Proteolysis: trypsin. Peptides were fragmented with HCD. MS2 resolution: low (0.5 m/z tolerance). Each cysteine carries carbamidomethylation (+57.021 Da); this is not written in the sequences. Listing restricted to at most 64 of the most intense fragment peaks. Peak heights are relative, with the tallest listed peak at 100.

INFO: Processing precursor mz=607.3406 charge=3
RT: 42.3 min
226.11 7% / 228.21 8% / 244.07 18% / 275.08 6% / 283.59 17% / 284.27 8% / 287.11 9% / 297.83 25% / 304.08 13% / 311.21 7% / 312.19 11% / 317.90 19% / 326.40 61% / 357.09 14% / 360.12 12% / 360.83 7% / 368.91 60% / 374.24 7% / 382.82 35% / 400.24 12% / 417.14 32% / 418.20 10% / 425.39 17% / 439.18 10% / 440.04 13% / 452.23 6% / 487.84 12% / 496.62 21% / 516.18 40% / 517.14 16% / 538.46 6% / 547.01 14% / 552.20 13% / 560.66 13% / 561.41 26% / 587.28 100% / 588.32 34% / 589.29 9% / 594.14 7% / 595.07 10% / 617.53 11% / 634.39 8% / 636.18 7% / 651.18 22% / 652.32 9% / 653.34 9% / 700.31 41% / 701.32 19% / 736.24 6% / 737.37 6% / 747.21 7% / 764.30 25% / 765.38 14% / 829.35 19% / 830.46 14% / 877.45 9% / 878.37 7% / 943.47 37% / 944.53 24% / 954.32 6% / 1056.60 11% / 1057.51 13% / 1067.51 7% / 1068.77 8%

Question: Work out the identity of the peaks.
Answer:
- 297.83: b5++
- 304.08: y2
- 311.21: b3-H2O
- 326.40: b6++
- 382.82: b7++
- 417.14: y3
- 418.20: y3 iso1
- 439.18: b8++ or b4-H2O
- 496.62: b9++
- 516.18: y4
- 517.14: y4 iso1
- 560.66: b10++
- 587.28: y5
- 588.32: y5 iso1
- 594.14: b5
- 617.53: b11++
- 651.18: b6
- 652.32: b6 iso1
- 653.34: b12++
- 700.31: y6
- 701.32: y6 iso1
- 737.37: y13-H2O++
- 747.21: b7-NH3
- 764.30: b7
- 765.38: b7 iso1
- 829.35: y7
- 877.45: b8
- 943.47: y8
- 944.53: y8 iso1
- 1056.60: y9

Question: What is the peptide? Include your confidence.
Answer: KAEQHGIINELAVLER
Certainty: almost certain

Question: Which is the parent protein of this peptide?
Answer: Uncharacterized protein YfhH (yfhH, O31576), residues 26 to 41.

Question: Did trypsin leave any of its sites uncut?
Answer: The enzyme failed to cut after K1, giving a count of 1.

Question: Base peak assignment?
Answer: That's y5 at m/z 587.28, in other words the last 5 residues (AVLER), charge 1+.

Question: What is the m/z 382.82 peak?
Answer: m/z 382.82 is labelled b7++, which refers to the first 7 residues (KAEQHGI), charge 2+.